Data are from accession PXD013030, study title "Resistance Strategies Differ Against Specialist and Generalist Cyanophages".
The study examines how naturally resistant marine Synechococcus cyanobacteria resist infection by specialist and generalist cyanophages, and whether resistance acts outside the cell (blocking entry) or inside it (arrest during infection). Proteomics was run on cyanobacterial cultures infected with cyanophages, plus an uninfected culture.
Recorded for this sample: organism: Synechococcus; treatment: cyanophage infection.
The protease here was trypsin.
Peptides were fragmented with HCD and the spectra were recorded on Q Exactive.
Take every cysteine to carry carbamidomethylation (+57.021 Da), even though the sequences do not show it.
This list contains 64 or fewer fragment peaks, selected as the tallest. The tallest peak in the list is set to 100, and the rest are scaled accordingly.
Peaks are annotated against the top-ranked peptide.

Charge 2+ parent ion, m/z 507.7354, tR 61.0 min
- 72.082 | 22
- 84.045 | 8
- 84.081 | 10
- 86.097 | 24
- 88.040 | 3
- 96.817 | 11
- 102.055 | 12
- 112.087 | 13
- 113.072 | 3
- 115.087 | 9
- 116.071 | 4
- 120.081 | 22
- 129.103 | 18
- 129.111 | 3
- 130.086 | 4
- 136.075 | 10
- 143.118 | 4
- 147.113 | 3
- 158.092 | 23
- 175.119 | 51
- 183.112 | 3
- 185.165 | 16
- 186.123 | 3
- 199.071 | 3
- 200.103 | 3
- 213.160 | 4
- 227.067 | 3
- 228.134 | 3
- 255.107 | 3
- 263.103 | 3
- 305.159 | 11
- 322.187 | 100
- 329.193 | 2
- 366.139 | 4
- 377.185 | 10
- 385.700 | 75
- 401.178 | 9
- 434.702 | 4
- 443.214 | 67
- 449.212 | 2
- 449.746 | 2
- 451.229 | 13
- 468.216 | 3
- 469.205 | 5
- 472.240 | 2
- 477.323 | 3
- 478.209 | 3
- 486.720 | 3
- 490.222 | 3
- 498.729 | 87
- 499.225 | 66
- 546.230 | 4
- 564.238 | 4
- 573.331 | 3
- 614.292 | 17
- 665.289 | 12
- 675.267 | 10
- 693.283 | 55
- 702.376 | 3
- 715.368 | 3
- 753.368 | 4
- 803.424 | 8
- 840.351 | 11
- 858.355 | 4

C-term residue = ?
Arginine, i.e. R.

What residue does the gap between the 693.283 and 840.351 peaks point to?
For a gap of 147.068, the match is phenylalanine (F), with residue mass 147.068.

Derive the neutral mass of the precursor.
1013.456 Da, the result of (m/z minus 1.00728) times 2.

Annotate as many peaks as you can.
- y1 +R, 175.119
- y2 +F, 322.187
- y3 +E, 451.229
- y4 +Y, 614.292
- y5++ +R, 385.700
- y6++ +D, 443.214
- b3 +EDR, 401.178
- b4 +Y, 564.238
- b5 +E, 693.283
- b6 +F, 840.351
- y1-NH3, 158.092
- y2-NH3, 305.159
- y5-NH3, 753.368
- y5-NH3++, 377.185
- y6-NH3++, 434.702
- b2-H2O, 227.067
- b4-H2O, 546.230
- b5-H2O, 675.267
- a1, 102.055
- a5, 665.289
- precursor-H2O++, 498.729
- precursor-NH3++, 499.225
- internal-RYE, 449.212
- immonium E-H2O, 84.045
- immonium D, 88.040
- immonium R-NH3, 112.087
- immonium F, 120.081
- immonium Y, 136.075

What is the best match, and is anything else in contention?
EDRYEFR (prob. 0.99)

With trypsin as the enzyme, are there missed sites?
Cleavage was missed after R3, for a total of 1.